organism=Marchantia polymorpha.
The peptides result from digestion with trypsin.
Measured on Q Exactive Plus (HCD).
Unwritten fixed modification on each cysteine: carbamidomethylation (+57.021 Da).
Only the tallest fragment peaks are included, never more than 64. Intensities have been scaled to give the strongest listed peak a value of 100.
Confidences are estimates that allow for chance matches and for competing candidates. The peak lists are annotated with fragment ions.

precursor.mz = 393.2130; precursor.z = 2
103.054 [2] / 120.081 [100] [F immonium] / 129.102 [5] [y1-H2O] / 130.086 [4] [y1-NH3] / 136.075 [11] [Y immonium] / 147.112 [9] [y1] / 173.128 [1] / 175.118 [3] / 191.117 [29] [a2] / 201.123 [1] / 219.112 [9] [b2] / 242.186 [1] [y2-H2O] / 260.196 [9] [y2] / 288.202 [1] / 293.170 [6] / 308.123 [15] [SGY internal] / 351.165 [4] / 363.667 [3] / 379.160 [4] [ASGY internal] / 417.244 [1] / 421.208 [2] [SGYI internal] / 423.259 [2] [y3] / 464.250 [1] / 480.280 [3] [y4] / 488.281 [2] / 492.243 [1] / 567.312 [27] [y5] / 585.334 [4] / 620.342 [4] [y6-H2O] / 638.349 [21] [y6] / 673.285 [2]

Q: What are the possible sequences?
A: FASGYIK
Confidence: 99%

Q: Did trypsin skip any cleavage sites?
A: No missed sites.